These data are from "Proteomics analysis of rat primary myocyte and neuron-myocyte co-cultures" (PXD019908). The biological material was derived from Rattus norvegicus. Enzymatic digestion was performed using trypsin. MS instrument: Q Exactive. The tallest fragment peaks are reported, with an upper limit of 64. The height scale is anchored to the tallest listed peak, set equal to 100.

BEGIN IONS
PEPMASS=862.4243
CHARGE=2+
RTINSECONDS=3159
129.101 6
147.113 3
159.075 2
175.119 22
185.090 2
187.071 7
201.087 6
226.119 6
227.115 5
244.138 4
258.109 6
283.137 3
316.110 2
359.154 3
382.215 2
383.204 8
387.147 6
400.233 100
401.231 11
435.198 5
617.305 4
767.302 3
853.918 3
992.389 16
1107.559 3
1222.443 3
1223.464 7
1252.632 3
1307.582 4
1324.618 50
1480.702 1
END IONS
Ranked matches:
1) SRFPEHELNVDPQR | 0.90
Modifications: none
Molecular formula: C74H114N24O24
Calculated monoisotopic mass: 1722.8438 Da
Error: -5.6 ppm
Explained intensity: 73%
Cleavages seen: 4 of 13
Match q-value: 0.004
Protein match: Hypoxia up-regulated protein 1 (Hyou1, Q63617)
Position in protein: 118-131
Taxon: Rattus norvegicus
Precursor neutral mass: 1722.834 Da
Assigned peaks:
175.119 → y1
226.119 → internal-PQ
227.115 → b2-NH3
244.138 → b2
383.204 → y3-NH3
400.233 → y3
401.231 → internal-RFP
617.305 → b5
853.918 → precursor-NH3++
1107.559 → y9
1307.582 → b11-NH3
1324.618 → b11
1480.702 → y12